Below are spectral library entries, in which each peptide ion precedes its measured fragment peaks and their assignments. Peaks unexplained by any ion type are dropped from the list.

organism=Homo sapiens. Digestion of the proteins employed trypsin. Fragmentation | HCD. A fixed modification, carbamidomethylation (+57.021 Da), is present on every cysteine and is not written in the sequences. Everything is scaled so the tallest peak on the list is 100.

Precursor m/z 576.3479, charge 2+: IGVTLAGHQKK
    101.071 10% "imm Q"
    129.103 50% "y1-H2O"
    130.086 20% "y1-NH3"
    147.113 37% "y1"
    171.113 40% "b2"
    201.124 6% "internal VT"
    240.135 13% "internal GVT-H2O"
    258.146 17% "internal GVT"
    270.182 28% "b3"
    275.208 11% "y2"
    353.219 28% "b4-H2O"
    371.231 22% "b4"
    391.237 13% "y7^2"
    403.268 13% "y3"
    441.762 58% "y8^2"
    491.298 35% "y9^2"
    519.806 80% "y10^2"
    540.323 14% "y4"
    567.351 21% "parent-H2O^2"
    567.835 14% "parent-NH3^2"
    597.348 55% "y5"
    668.386 100% "y6"
    781.471 62% "y7"
    882.517 98% "y8"
    1005.594 19% "b10"
    1038.605 24% "y10"
Est. probability: 0.99

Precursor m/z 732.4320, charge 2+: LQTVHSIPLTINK
    110.071 50% "imm H"
    129.102 56% "y1-H2O"
    130.086 21% "y1-NH3"
    147.112 30% "y1"
    201.123 52% "internal TV"
    242.149 48% "b2"
    244.128 28% "y2-NH3"
    261.155 83% "y2"
    294.180 19% "internal PLT-H2O"
    312.191 17% "internal PLT"
    325.186 40% "b3-H2O"
    338.181 24% "internal TVH"
    343.197 32% "b3"
    374.239 22% "y3"
    475.286 22% "y4"
    511.802 19% "y9^2"
    579.323 25% "b5"
    648.345 28% "b6-H2O"
    666.355 32% "b6"
    685.422 100% "y6"
    761.428 54% "b7-H2O"
    779.439 50% "b7"
    885.538 34% "y8"
    989.577 16% "b9"
    1022.596 44% "y9"
    1072.610 24% "b10-H2O"
Est. probability: 0.99